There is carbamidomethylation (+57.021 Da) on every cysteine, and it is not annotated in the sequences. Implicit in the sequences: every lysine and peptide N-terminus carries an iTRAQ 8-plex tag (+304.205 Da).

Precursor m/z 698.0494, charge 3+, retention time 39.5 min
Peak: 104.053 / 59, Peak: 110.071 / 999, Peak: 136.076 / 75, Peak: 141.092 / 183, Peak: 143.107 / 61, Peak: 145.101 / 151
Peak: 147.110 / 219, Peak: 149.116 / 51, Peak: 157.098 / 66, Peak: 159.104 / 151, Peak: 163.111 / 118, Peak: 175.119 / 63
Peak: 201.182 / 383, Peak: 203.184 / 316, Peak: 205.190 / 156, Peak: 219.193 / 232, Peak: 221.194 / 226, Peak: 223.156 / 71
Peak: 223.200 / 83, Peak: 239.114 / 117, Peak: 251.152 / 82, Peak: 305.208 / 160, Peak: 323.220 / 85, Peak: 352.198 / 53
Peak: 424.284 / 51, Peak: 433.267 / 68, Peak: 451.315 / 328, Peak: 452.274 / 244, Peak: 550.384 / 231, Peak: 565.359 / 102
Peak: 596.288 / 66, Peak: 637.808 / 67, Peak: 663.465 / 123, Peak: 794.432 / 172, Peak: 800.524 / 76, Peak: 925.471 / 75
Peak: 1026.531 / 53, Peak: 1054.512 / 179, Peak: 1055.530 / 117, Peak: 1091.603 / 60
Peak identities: 104.053 immonium M, 110.071 immonium H, 239.114 internal-HT, 305.208 intact tag, 352.198 internal-THL, 424.284 a1+, 451.315 y1+, 452.274 b1+, 550.384 y2+, 565.359 b2+, 596.288 b8++, 637.808 b9-H2O++, 663.465 y3+, 794.432 b5+, 800.524 y4+, 925.471 b6+, 1054.512 b7+
Peptide matches:
1. FLGGDMEHTHLVK (0.99)
Modifications: only the fixed ones
Elemental formula: C80[13C]14H150N24[15N]2O25S
Theoretical neutral mass: 2091.1397 Da
Mass error: -6.3 ppm
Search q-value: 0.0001
Protein: IK cytokine (IK, A0A8C2QXK7)
Position in protein: 390-402
Protein's organism: Capra hircus
Measured neutral mass: 2091.126 Da
Order taken from the database: G3-D5

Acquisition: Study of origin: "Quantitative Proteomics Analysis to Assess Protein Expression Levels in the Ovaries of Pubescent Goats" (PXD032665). Origin (species): Capra hircus. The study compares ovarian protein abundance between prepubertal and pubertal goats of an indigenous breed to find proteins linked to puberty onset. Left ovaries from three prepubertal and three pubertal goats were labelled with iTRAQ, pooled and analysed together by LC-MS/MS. Conditions of this sample: strain: Anhui white goat; material: ovary; itraq mix: prepubertal and pubertal ovaries. Cleaved with trypsin. What were the spectra measured on? Q Exactive HF.